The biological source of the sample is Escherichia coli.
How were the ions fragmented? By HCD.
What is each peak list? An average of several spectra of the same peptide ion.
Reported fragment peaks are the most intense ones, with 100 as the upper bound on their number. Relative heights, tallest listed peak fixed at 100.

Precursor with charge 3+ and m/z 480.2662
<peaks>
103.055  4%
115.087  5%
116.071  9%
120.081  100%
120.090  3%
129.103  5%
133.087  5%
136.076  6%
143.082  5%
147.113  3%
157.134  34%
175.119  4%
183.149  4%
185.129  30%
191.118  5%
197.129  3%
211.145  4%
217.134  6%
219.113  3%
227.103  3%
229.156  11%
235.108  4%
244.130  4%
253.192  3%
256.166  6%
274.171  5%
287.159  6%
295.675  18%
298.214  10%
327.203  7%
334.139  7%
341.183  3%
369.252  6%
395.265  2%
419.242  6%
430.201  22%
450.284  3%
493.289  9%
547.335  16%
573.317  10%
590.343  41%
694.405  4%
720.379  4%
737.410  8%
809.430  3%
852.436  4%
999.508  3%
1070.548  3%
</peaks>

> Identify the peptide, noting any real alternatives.
ALLAAFDFPFRK(carb)
Assignment confidence: very strong

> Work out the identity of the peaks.
493.289 → y3+ +FRK(carb)
590.343 → y4+ +P
295.675 → y4++
737.410 → y5+ +F
852.436 → y6+ +D
999.508 → y7+ +F
1070.548 → y8+ +A
185.129 → b2+ +AL
298.214 → b3+ +L
369.252 → b4+ +A
573.317 → y4-NH3+
287.159 → y4-NH3++
720.379 → y5-NH3+
157.134 → a2+
115.087 → int. AA-CO
143.082 → int. AA
191.118 → int. AF-CO
219.113 → int. AF
256.166 → int. LAA
334.139 → int. AFD
120.081 → immonium F

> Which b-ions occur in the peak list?
b2, b3 and b4.

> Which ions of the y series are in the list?
y3, y4, y5, y6, y7 and y8.

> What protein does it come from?
Large ribosomal subunit protein uL5 (rplE, P62399), residues 168 to 179.